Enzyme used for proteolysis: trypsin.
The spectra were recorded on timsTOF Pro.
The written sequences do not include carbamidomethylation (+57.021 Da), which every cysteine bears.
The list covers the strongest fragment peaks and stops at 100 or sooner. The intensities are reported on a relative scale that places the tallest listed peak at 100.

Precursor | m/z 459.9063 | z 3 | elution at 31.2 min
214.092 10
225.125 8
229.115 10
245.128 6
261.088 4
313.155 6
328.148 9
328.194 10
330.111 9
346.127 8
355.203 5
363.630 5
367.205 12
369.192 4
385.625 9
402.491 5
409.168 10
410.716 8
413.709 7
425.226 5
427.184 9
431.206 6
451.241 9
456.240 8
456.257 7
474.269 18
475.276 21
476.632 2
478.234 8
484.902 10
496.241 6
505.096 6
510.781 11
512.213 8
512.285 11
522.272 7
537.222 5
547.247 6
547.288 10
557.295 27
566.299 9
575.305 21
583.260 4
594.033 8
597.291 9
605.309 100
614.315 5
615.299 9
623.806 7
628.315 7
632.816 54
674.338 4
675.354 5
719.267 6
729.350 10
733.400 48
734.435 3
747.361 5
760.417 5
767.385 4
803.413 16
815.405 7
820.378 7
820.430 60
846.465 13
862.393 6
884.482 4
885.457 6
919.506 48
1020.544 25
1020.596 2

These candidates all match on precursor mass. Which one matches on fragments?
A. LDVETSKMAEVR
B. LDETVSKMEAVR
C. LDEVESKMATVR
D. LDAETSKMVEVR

B - LDETVSKMEAVR.

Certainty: confident
Fragment matches:
* 474.269 = y(4)
* 605.309 = y(5)
* 733.400 = y(6)
* 367.205 = y(6)(2+)
* 820.430 = y(7)
* 410.716 = y(7)(2+)
* 919.506 = y(8)
* 1020.544 = y(9)
* 510.781 = y(9)(2+)
* 575.305 = y(10)(2+)
* 632.816 = y(11)(2+)
* 229.115 = b(2)
* 328.194 = y(3)-NH3
* 456.257 = y(4)-H2O
* 803.413 = y(7)-NH3
* 451.241 = y(8)-H2O(2+)
* 566.299 = y(10)-H2O(2+)
* 623.806 = y(11)-H2O(2+)
* 346.127 = internal DET